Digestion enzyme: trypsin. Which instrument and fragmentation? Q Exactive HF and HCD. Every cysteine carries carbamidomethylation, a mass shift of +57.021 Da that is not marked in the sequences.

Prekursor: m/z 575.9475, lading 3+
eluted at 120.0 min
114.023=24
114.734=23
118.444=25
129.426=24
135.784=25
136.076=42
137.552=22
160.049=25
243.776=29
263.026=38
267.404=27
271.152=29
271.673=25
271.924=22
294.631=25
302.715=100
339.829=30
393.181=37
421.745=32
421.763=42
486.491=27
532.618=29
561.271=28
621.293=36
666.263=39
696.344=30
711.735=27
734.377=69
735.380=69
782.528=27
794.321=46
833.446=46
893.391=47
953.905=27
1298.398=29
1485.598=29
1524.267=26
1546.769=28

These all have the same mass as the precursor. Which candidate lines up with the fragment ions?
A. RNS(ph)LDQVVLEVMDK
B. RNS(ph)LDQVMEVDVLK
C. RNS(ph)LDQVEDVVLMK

(A)
The b and y ions that match come to 8 for A, 5 for B and 5 for C.

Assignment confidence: firm, 99%
Annotation:
393.18: y3
621.29: y5
734.38: y6
833.45: y7
271.15: b2
666.26: b5
794.32: b6
893.39: b7
696.34: b6-H3PO4